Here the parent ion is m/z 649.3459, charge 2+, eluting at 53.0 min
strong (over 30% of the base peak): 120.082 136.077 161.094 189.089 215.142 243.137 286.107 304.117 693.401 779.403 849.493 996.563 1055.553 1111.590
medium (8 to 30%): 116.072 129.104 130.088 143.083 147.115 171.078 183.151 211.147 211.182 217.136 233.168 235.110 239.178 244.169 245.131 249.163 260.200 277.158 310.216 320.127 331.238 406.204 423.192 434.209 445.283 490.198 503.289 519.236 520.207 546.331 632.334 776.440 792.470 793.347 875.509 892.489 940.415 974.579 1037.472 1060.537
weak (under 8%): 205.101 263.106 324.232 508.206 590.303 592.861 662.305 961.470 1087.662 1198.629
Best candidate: LEYLFEQDIK 99%
Modified residues: none; Chemical formula: C61H92N12O19; Theoretical neutral mass: 1296.6602 Da; Matched intensity: 29%; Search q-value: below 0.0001; From protein: Cardiolipin synthase (cls, A0AB35FY95); Protein positions: 444-453; Species: Leuconostoc gelidum; Precursor neutral mass: 1296.677 Da; Order not shown by the fragments: L1-E2, Q7-D8
Fragment annotation:
imm. F 120.082
y(1)-H2O 129.104
y(1)-NH3 130.088
imm. Y 136.077
y(1) 147.115
a(2) 215.142
b(2) 243.137
y(2) 260.200
b(3) 406.204
y(4) 503.289
internal-FEQD 520.207
y(5) 632.334
y(6) 779.403
y(7) 892.489
y(8) 1055.553
Probable second peptide in the scan: LPLVVYQIQPK (2+, m/z 649.41): b(2) 211.147, y(2) 244.169, b(3) 324.232, y(6) 776.440, y(7) 875.509, y(8) 974.579, y(9) 1087.662

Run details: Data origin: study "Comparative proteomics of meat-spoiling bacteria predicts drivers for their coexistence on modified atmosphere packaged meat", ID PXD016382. Experimental condition: material: bacterial cells; medium: meat simulation medium; time: exponential growth phase. Digestion protease: trypsin. MS instrument: Q Exactive HF-X | fragmentation: HCD.